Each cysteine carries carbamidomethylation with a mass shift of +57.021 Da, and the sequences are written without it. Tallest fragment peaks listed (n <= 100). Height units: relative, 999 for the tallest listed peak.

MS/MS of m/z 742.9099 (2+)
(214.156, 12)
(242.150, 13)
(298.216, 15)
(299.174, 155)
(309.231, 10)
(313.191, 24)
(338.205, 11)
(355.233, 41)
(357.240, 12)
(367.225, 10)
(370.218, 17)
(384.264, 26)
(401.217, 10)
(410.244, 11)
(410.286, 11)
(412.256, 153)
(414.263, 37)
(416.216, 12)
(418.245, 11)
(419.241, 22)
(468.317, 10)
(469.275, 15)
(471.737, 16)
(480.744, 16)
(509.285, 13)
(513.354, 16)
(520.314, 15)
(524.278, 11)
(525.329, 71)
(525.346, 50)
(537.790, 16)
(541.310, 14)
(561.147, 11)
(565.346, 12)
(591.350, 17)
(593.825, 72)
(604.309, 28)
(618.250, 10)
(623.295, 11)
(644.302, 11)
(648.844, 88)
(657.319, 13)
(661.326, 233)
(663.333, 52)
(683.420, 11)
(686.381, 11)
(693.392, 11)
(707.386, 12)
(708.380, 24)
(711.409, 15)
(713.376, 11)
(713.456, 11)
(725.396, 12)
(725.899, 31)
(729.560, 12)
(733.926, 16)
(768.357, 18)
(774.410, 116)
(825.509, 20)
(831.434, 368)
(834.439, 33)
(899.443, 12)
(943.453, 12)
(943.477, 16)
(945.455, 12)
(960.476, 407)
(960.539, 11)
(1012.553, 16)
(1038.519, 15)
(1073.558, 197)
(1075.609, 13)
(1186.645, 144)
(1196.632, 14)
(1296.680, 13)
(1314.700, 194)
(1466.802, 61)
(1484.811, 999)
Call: AVQLIEGLGGEKDR
Match confidence: 99%
Modifications: none; Calculated monoisotopic mass: 1483.7995 Da; Precursor mass error: +3.9 ppm; Share of listed intensity explained: 80%; Observed mass: 1483.805 Da; Order not fixed by the main ion series: G10-E11, K12-R14
Ion assignments:
int. QL-CO	214.156
int. QL	242.150
b(3)	299.174
int. QLI	355.233
a(4)	384.264
y(3)-NH3	401.217
b(4)	412.256
y(8) 2+	416.216
y(3)	418.245
y(9)-H2O 2+	471.737
y(9) 2+	480.744
b(5)	525.346
y(11) 2+	593.825
y(5)	604.309
y(6)-NH3	644.302
y(12)-H2O 2+	648.844
y(6)	661.326
b(7)-H2O	693.392
y(13) 2+	707.386
b(7)	711.409
y(7)	774.410
y(8)	831.434
y(9)-NH3	943.453
y(9)	960.476
y(10)	1073.558
y(11)	1186.645
y(12)-H2O	1296.680
y(12)	1314.700
precursor	1484.811

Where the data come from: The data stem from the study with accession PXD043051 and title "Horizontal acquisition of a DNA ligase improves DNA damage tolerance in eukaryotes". Sample species: Adineta vaga. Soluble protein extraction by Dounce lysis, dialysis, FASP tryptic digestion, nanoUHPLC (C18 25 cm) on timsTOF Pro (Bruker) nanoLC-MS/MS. Sample details: material: whole animal soluble protein extract. Proteins were proteolysed with trypsin. The instrument in this experiment was timsTOF Pro.